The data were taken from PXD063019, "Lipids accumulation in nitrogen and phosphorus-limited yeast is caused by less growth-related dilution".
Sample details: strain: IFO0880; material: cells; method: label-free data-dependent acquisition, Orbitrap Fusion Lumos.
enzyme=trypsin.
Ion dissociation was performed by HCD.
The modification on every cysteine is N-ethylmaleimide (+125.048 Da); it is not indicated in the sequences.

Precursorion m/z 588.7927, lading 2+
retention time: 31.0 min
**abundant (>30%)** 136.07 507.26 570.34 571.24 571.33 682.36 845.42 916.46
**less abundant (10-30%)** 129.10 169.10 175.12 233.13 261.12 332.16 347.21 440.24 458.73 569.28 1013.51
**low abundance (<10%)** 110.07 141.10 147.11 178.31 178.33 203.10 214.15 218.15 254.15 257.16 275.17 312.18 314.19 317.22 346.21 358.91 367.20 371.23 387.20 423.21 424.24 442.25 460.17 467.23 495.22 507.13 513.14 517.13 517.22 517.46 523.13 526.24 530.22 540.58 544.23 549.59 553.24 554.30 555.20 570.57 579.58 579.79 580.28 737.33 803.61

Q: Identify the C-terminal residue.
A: Arginine, i.e. R.

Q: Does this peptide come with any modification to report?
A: No modification to report.

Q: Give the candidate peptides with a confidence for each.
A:
1. YPAYLEQHR (confidence 99%)

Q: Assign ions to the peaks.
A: Imm-H at 110.07, Imm-Y at 136.07, int(PA-CO) at 141.10, int(PA) at 169.10, y1 at 175.12, a2 at 233.13, b2 at 261.12, y2 at 312.18, b3 at 332.16, y6++ at 423.21, y3 at 440.24, y7++ at 458.73, a4 at 467.23, b4 at 495.22, y8++ at 507.26, y4 at 569.28, precursor-H2O++ at 579.79, precursor-NH3++ at 580.28, y5 at 682.36, y6 at 845.42, y7 at 916.46, y8 at 1013.51

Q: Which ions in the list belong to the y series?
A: y1, y2, y3, y4, y5, y6, y7 and y8.